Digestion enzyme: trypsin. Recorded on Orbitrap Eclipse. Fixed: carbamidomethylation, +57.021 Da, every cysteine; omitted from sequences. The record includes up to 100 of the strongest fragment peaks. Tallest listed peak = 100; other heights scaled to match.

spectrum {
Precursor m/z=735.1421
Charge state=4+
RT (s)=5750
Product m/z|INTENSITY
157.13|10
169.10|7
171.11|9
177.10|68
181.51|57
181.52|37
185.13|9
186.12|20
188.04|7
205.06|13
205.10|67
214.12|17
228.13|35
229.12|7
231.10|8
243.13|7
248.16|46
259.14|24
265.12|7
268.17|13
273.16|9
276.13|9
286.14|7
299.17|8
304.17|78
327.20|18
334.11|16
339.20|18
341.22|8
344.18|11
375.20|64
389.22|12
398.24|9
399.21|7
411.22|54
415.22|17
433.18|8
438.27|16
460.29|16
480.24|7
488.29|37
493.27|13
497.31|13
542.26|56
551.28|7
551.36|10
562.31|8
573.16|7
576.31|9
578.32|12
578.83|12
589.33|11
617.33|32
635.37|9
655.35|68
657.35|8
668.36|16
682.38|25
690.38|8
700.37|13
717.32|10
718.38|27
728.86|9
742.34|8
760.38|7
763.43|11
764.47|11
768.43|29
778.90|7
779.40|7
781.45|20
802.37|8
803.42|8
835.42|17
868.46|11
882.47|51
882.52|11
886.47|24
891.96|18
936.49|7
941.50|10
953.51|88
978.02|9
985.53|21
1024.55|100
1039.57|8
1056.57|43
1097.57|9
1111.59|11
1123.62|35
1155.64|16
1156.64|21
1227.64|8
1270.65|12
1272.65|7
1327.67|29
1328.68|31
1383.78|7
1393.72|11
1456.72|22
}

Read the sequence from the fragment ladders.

The precursor m/z of 735.1421 at charge 4+ translates to a neutral mass of 2936.539 Da.

y series, read from the C-terminus, beginning at water plus a proton (19.018):
y2 248.16: +229.14 = a gap that may be K + T (this step gives no order)
y3 411.22: +163.06 = Y
y4 542.26: +131.04 = M
y5 655.35: +113.09 = L/I
y6 768.43: +113.08 = L/I
y7 882.47: +114.04 = N
y8 953.51: +71.04 = A
y9 1024.55: +71.04 = A
y10 1123.62: +99.07 = V
y11 1270.65: +147.03 = M(+15.99)
y12 1327.67: +57.02 = G
y13 1456.72: +129.05 = E
Gap between the last y ion and the whole peptide (MH+): 1480.83 = unidentified residues

b ladder from the N-terminus, baseline proton = 1.007:
b2 205.10: +204.09 = a gap that may be F + G (this step gives no order)
b3 304.17: +99.07 = V
b4 375.20: +71.03 = A
b5 488.29: +113.09 = L/I
b6 617.33: +129.04 = E
b7 718.38: +101.05 = T
b9 886.47: +168.09 = a gap that may be A + P (this step gives no order)
b10 985.53: +99.06 = V
b11 1056.57: +71.04 = A
b12 1155.64: +99.07 = V

From b 1155.64, y 1456.72 and the neutral mass: 326.19 = unidentified residues

From these steps alone: <204.09>VALET<168.09>VAV<326.19>EGM(ox)VAANLLMY<229.14>. Each L may be isoleucine.

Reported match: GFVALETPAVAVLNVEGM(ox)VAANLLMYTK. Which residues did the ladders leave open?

GF accounts for the 204.09 gap (calc. 204.090).
PA accounts for the 168.09 gap (calc. 168.090).
LNV accounts for the 326.19 gap (calc. 326.195).
TK accounts for the 229.14 gap (calc. 229.143).
Total: 2936.539 Da calculated, 2936.539 Da from the precursor.

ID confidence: 99%
Fragment ions: 1024.55 is y9+; 953.51 is y8+; 304.17 is b3+; 177.10 is a2+; 655.35 is y5+; 205.10 is b2+; 375.20 is b4+; 542.26 is y4+; 411.22 is y3+; 882.47 is y7+; 248.16 is y2+; 1056.57 is b11+; 488.29 is b5+; 1123.62 is y10+; 228.13 is int LN; 617.33 is b6+; 1328.68 is y12+ isotope; 768.43 is y6+; 1327.67 is y12+; 718.38 is b7+; 886.47 is b9+; 1456.72 is y13+; 1156.64 is b12+ isotope; 985.53 is b10+; 186.12 is int NV-CO; 339.20 is int PAVA; 891.96 is y16++; 327.20 is int VLN; 415.22 is int ALET; 214.12 is int NV; 835.42 is y15++; 1155.64 is b12+; 334.11 is int EGM(ox); 438.27 is int PAVAV; 460.29 is a5+; 700.37 is b7-H2O+; 268.17 is int PAV; 205.06 is int GM(ox); 1270.65 is y11+; 589.33 is a6+; 868.46 is b9-H2O+; 344.18 is int LET; 941.50 is y17++; 551.36 is int PAVAVL; 157.13 is int AL-CO; 728.86 is y13++; 171.11 is int VA; 398.24 is int AVLN; 185.13 is int AL; 803.42 is y15-CH4SO++; 433.18 is int VEGM(ox); 562.31 is y10++; 690.38 is a7+; 231.10 is int ET; 299.17 is int ANL; 341.22 is int NLL; 229.12 is int VE; 169.10 is int PA; 265.12 is int YT; 286.14 is int VEG; 243.13 is int LE; 936.49 is y8-NH3+